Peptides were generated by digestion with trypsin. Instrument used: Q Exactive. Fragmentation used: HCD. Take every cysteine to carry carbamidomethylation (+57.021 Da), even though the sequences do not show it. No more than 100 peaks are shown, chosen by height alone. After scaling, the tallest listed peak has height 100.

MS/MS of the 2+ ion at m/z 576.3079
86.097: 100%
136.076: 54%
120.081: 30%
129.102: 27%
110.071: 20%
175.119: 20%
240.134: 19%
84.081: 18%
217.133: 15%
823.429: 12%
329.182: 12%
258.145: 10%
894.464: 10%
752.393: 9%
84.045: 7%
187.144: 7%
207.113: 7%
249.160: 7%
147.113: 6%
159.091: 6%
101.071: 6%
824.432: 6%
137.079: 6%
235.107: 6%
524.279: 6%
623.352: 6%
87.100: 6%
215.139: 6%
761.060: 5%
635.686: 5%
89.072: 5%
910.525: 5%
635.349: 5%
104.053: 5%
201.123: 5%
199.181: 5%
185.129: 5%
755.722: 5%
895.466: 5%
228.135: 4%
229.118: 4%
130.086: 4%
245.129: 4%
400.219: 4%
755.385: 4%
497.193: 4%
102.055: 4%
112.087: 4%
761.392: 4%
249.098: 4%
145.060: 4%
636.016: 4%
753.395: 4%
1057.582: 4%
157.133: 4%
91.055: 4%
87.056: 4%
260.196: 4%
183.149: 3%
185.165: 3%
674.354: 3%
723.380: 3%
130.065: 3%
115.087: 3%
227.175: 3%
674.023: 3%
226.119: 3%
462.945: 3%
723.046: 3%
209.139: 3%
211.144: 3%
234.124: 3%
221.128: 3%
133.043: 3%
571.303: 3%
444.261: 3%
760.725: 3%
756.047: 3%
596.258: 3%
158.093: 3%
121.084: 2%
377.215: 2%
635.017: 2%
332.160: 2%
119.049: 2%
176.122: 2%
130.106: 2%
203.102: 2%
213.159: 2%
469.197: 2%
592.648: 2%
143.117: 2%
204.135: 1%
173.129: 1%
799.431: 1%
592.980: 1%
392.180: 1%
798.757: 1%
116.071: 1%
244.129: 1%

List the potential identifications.
* [Carbamyl]-TLAAEVFTTR 0.90

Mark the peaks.
imm L/I 86.10; imm F 120.08; y1+ 175.12; b2-H2O+ 240.13; y7+ 823.43; b3+ 329.18; b2+ 258.15; y8+ 894.46; y6+ 752.39; imm E-H2O 84.05; y7+ isotope 824.43; y4+ 524.28; y5+ 623.35; imm L/I isotope 87.10; y8+ isotope 895.47; b4+ 400.22; imm E 102.06; imm R-NH3 112.09; b1+ 145.06; y6+ isotope 753.40; y1-NH3+ 158.09; imm F isotope 121.08; y3+ 377.22; y1+ isotope 176.12

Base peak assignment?
The peak at m/z 86.097 is assigned to imm L/I, which represents the immonium ion of leucine or isoleucine.

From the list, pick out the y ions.
y1, y3, y4, y5, y6, y7 and y8.

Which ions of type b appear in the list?
b1, b2, b3 and b4.